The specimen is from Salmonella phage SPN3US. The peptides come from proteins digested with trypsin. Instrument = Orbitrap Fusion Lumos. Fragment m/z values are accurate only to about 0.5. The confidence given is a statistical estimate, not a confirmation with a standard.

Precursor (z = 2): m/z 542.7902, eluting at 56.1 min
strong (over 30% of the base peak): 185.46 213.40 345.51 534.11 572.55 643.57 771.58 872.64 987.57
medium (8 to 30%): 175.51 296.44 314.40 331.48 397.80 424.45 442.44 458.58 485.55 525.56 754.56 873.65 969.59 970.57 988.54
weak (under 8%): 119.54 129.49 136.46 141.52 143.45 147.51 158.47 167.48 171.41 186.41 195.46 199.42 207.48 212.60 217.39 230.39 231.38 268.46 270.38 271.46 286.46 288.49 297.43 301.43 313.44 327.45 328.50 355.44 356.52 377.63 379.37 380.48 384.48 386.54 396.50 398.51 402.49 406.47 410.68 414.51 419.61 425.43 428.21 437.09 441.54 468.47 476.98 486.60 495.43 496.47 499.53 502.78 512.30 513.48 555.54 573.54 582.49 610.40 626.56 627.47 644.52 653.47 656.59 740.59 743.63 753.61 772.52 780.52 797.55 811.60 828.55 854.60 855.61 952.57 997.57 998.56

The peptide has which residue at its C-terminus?
R = arginine.

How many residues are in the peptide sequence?
The peptide is 10 residues long.

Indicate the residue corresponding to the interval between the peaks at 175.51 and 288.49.
The gap equals 112.98 and corresponds to leucine or isoleucine (L/I), which has a residue mass of 113.08.

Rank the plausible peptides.
PDTQANLGIR - almost certain

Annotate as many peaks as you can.
m/z 175.51: y1
m/z 185.46: a2
m/z 213.40: b2
m/z 270.38: y2-H2O
m/z 286.46: a3
m/z 288.49: y2
m/z 296.44: b3-H2O
m/z 314.40: b3
m/z 327.45: y3-H2O
m/z 328.50: y3-NH3
m/z 345.51: y3
m/z 414.51: a4
m/z 424.45: b4-H2O
m/z 441.54: y4-NH3
m/z 442.44: b4
m/z 458.58: y4
m/z 485.55: y9-H2O++ or a5
m/z 495.43: b5-H2O
m/z 513.48: b5
m/z 534.11: prec-H2O++
m/z 555.54: y5-NH3
m/z 572.55: y5
m/z 573.54: y5 isotope
m/z 610.40: b6-NH3
m/z 626.56: y6-NH3
m/z 643.57: y6
m/z 644.52: y6 isotope
m/z 740.59: b7
m/z 754.56: y7-NH3
m/z 771.58: y7
m/z 772.52: y7 isotope
m/z 872.64: y8
m/z 873.65: y8 isotope
m/z 987.57: y9
m/z 988.54: y9 isotope

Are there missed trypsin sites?
It has none.

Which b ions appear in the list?
b2, b3, b4, b5 and b7.